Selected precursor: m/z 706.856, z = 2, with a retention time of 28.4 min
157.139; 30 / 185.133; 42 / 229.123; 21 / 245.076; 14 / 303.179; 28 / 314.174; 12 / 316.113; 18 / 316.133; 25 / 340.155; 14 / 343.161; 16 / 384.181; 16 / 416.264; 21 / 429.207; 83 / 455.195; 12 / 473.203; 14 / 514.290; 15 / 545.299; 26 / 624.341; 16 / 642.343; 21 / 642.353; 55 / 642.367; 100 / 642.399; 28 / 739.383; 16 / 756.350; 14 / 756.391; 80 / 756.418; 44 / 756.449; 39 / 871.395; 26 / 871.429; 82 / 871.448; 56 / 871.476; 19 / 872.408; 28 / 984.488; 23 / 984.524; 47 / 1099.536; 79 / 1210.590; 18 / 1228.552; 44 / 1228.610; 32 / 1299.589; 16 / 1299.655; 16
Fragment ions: 303.179 -> y2 +QR | 416.264 -> y3 +L | 545.299 -> y4 +E | 642.353 -> y5 +P | 756.391 -> y6 +N | 871.429 -> y7 +D | 984.524 -> y8 +I | 1099.536 -> y9 +D | 1228.552 -> y10 +E | 1299.589 -> y11 +A | 185.133 -> b2 +LA | 314.174 -> b3 +E | 429.207 -> b4 +D | 624.341 -> y5-H2O | 739.383 -> y6-NH3 | 1210.590 -> y10-H2O | 157.139 -> a2 | 229.123 -> int(DI) | 245.076 -> int(ED) | 316.113 -> int(AED) | 343.161 -> int(IDN)
Candidate sequences:
  LAEDIDNPELQR: 99%
Modifications: none | Elemental formula: C59H97N17O23 | Monoisotopic mass: 1411.6943 Da | Observed mass: 1411.697 Da

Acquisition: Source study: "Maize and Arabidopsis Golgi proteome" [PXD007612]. The study covers Arabidopsis thaliana and Zea mays. Digestion enzyme: trypsin. Instrument used: TripleTOF 5600.